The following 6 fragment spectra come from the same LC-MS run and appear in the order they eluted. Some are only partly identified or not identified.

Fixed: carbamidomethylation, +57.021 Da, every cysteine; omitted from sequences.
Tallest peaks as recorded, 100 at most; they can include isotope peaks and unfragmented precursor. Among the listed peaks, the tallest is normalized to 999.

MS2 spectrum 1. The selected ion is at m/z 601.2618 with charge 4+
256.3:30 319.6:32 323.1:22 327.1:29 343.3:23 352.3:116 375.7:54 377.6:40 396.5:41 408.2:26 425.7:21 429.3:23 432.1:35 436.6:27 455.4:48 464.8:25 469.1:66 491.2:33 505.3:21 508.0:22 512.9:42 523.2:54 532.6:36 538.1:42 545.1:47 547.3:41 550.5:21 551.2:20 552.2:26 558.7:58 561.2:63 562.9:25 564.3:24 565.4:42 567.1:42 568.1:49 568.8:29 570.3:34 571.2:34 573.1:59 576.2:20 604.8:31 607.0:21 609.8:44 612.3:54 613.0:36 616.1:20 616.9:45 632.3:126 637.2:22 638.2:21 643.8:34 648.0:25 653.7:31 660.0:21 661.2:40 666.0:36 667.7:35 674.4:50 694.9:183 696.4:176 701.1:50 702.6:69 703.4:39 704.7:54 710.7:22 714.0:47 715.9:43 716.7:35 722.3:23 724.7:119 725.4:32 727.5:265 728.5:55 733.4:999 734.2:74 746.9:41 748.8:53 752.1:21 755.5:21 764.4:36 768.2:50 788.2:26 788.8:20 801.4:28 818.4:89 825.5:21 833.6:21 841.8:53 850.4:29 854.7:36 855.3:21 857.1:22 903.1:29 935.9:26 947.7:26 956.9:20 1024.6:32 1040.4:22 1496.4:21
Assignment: GM(+15.99)DSCKGDSGGAFAVQDPN(+0.98)DKTK
Chance of being right: 0.95
Ion assignments: y6 2+ 352.3, y4 491.2, b5 567.1, y11 2+ 632.3, y20 3+ or b6 694.9, y13 2+ 696.4, y14 2+ 724.7, y21-H2O 3+ 727.5, y21 3+ 733.4, y7 818.4

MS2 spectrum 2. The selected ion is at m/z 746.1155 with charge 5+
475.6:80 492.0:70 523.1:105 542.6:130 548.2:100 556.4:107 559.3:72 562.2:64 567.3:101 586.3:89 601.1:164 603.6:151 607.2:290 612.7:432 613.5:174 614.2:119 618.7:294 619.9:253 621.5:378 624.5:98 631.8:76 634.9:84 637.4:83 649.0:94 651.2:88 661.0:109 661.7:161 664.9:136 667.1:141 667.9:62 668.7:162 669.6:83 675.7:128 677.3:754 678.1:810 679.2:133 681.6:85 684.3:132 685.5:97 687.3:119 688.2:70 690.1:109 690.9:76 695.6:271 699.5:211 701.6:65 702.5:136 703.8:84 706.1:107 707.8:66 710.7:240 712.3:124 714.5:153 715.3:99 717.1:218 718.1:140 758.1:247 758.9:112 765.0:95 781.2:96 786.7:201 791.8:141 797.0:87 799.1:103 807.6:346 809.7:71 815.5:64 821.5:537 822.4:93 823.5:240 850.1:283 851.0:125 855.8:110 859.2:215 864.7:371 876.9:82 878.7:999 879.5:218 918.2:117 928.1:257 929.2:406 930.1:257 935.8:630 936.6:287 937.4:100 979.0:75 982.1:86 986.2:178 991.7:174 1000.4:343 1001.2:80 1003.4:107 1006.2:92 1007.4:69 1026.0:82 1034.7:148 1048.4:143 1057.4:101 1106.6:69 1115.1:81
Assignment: NCETHKDDQLICVNENGGCEQYCSDHTGTKR selected as M+1
Chance of being right: 0.50
Close rivals: NCETHKDDQLICVNEN(+0.98)GGCEQYCSDHTGTKR [0.20]; NCETHKDDQLICVNENGGCEQ(+0.98)YCSDHTGTKR [0.10]; anything else [0.20]
Ion assignments (top candidate): y5 562.2, b10 2+ 621.5, b11 2+ 678.1, y6 699.5, b13 2+ 807.6, y13 2+ 821.5, b14 2+ 864.7, y15 2+ 878.7, b15 2+ 929.2, y16 2+ 935.8, b16 2+ or y25 3+ 986.2, b8 or y17 2+ 1000.4, y19 2+ 1106.6

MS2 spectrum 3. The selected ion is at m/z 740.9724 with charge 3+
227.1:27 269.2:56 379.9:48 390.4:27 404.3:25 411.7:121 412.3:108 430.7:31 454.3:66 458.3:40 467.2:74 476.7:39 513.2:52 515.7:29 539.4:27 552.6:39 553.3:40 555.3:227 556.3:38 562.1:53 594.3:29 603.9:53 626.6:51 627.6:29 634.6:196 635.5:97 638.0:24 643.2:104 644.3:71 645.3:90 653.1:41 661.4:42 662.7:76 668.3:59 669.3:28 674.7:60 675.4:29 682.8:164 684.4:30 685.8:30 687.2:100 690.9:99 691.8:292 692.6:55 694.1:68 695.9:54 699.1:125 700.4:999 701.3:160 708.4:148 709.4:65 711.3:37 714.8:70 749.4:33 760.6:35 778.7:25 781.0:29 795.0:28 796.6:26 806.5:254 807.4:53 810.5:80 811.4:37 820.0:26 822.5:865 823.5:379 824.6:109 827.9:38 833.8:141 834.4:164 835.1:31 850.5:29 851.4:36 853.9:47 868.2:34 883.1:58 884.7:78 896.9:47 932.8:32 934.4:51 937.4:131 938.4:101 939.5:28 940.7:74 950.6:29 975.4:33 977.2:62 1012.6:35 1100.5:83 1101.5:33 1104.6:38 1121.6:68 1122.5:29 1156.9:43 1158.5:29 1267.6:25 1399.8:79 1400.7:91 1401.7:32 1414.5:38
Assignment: MHSMN(+0.98)GFMYGNQPGLTM(+15.99)CK
Chance of being right: 0.98
Ion assignments: b2 269.2, y7 2+ 411.7, y3 454.3, y4 555.3, y4 13C 556.3, y11 2+ 643.2, y5 668.3, y5 13C 669.3, b12 2+ 700.4, y12 2+ or y6-NH3 708.4, b7 806.5, b7 13C 807.4, y14 2+ 810.5, y7 822.5, y7 13C 823.5, b15 2+ 833.8, b8 937.4, y8 950.6, y17 2+ 977.2, b9 1100.5, b9 13C 1101.5, y10 1121.6, y10 13C 1122.5

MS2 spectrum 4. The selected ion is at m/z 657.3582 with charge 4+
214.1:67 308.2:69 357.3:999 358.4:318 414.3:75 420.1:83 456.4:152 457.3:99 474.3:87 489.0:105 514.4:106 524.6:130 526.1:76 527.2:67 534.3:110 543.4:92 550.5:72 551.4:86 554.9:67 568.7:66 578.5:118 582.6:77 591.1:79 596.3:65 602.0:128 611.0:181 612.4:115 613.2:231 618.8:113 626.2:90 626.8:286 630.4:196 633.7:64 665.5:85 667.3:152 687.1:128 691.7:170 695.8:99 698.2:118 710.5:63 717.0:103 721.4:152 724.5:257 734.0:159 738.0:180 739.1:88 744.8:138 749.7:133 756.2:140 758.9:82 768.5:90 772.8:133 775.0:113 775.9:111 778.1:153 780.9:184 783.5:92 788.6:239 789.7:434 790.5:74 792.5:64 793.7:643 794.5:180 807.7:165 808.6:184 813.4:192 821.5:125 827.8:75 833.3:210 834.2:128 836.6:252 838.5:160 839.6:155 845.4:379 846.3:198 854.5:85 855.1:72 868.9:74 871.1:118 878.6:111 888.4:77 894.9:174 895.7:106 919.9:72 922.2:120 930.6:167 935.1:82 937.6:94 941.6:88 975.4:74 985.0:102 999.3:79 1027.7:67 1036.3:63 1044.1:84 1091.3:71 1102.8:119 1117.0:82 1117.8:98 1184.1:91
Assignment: SCGLHQLLRGPEVQLVAHSPWLK selected as M+1
Chance of being right: 0.65
Close rivals: SCGLHQ(+0.98)LLRGPEVQLVAHSPWLK [0.15]; anything else [0.20]
Deamidation and a 13C precursor both add about 1 Da.
Ion assignments (top candidate): y4 543.4, y5-H2O 612.4, y5 630.4, b13 2+ 724.5, y14 2+ 780.9, b14 2+ 788.6, b21 3+ 789.7, y21 3+ 793.7, y7 838.5, b15 2+ 845.4, y8 937.6, y18 2+ 1036.3

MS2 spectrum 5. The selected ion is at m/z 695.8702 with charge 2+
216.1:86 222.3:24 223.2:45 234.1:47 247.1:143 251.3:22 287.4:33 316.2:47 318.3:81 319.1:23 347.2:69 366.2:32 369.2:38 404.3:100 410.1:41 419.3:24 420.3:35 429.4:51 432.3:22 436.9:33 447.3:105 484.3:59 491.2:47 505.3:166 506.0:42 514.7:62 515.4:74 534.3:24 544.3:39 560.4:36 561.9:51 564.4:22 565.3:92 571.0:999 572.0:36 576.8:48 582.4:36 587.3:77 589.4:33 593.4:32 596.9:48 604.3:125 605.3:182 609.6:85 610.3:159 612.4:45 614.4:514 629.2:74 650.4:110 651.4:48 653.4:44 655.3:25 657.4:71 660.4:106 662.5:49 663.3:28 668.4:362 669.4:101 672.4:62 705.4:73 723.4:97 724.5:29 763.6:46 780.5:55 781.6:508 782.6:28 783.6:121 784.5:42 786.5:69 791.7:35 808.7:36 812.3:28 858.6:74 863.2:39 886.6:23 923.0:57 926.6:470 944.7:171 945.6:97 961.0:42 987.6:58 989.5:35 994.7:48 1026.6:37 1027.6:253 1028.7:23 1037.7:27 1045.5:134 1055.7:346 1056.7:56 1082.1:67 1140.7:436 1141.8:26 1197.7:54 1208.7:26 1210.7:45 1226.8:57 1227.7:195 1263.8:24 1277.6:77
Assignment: YSLT(-18.01)YIYTGLSK
Chance of being right: 0.75
Close rivals: anything else [0.25]
Ion assignments: a2 223.2, b2 251.3, y3 347.2, y4 404.3, a4 419.3, b4 447.3, y5 505.3, y10 2+ 571.0, a5 582.4, b5 610.3, y11 2+ 614.4, y6-H2O 650.4, y6 668.4, y6 13C 669.4, b6-H2O 705.4, b6 723.4, b6 13C 724.5, y7-H2O 763.6, y7 781.6, y7 13C 782.6, b7 886.6, y8-H2O 926.6, y8 944.7, y8 13C 945.6, b8 987.6, b9-H2O 1026.6, y9 1027.6, y9 13C 1028.7, y10 1140.7, y10 13C 1141.8, y11-NH3 1210.7, b11-H2O 1226.8, y11 1227.7

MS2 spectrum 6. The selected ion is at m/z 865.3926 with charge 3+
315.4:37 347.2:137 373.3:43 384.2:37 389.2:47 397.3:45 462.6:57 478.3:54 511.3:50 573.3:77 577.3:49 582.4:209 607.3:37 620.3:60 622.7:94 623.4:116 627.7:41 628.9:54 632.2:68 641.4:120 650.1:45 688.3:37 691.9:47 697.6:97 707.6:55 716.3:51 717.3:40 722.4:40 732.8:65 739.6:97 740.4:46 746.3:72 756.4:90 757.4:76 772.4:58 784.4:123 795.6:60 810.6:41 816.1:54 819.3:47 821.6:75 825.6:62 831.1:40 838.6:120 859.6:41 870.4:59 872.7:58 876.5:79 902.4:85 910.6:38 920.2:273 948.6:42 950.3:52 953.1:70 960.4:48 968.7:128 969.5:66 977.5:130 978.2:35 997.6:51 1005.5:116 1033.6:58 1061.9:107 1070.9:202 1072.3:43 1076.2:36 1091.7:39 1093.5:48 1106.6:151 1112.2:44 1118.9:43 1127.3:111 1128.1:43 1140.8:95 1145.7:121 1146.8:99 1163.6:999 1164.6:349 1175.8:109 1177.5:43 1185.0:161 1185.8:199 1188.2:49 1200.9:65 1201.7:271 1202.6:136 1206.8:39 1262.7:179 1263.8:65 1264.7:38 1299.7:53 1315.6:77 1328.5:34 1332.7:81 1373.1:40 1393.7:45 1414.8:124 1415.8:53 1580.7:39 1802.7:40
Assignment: LLNNWDVCADMVGTFTDTED(-18.01)PAK
Chance of being right: 0.35
Close rivals: LLNNWDVCADMVGTFTD(-18.01)TEDPAK [0.20]; LLNNWDVCADMVGTFTDT(-18.01)EDPAK [0.10]; LLNNWDVCADMVGT(-18.01)FTDTEDPAK [0.05]; anything else [0.30]
Localization is not certain.
Ion assignments (top candidate): y3 315.4, y11 2+ 582.4, b5-H2O 623.4, b5 641.4, y13 2+ 697.6, b6 756.4, b14 2+ 795.6, y16 2+ 870.4, y17 2+ 920.2, b8-H2O 997.6, y9 1005.5, y19 2+ 1070.9, y10 1106.6, y20 2+ 1127.3, b20 2+ 1140.8, y11 1163.6, y11 13C 1164.6, y21-H2O 2+ 1175.8, y21 2+ 1185.0, b10 1201.7, b10 13C 1202.6, y12 1262.7, y12 13C 1263.8, b11-NH3 1315.6, b11 1332.7, y13 1393.7

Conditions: Source organism: Homo sapiens. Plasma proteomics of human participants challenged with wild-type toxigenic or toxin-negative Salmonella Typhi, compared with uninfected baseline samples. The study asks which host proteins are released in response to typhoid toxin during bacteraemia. Plasma immunodepleted of 14 abundant proteins (MARS-14), acetone precipitated, S-Trap trypsin digestion; nanoLC (125 min gradient, C18) on Orbitrap Elite, label-free quantification with MaxQuant. Sample details: material: blood plasma, immunodepleted of 14 abundant proteins. Digestion: trypsin. Acquisition details: instrument LTQ Orbitrap Elite, fragmentation CID. The fragment scans are low resolution (about ±0.5 m/z).